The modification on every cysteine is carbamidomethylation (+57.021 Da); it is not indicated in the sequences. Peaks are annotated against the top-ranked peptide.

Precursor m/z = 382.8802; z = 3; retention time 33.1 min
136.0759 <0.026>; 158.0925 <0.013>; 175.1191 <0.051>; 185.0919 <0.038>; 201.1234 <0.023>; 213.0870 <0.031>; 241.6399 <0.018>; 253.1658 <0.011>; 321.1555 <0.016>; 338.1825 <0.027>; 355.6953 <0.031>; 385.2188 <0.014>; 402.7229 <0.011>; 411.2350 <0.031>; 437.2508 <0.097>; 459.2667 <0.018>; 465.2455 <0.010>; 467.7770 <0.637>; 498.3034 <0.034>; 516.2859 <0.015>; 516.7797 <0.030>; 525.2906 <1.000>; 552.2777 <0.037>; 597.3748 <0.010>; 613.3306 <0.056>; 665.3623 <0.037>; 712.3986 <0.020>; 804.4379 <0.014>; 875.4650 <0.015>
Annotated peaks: 525.29 y8^2+; 467.78 y7^2+; 437.25 y3; 175.12 y1; 185.09 a2; 552.28 y4; 665.36 y5; 498.30 internal DLRI; 355.70 b6^2+; 411.24 y6^2+; 213.09 b2; 516.78 y8-NH3^2+; 338.18 y2; 136.08 Y immonium; 459.27 y7-NH3^2+; 241.64 b4^2+; 321.16 y2-NH3; 516.29 y8-H2O^2+; 804.44 y6-NH3; 385.22 internal DLR; 158.09 y1-NH3; 402.72 y6-NH3^2+; 465.25 b4-NH3
Proposed sequence: PDLRIDVYR
ID confidence: 0.99
Mods: none
Calculated mass: 1145.6193 Da
Error: -0.5 ppm
Cleavages seen: 8 of 8
Neutral mass: 1145.619 Da
Order not fixed by the main ion series: none

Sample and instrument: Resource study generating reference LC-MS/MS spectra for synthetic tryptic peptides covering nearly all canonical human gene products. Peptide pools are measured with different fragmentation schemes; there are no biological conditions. Sample details: run type: standard. The fragmentation method was HCD. No biological sample was used; the peptides were synthesised.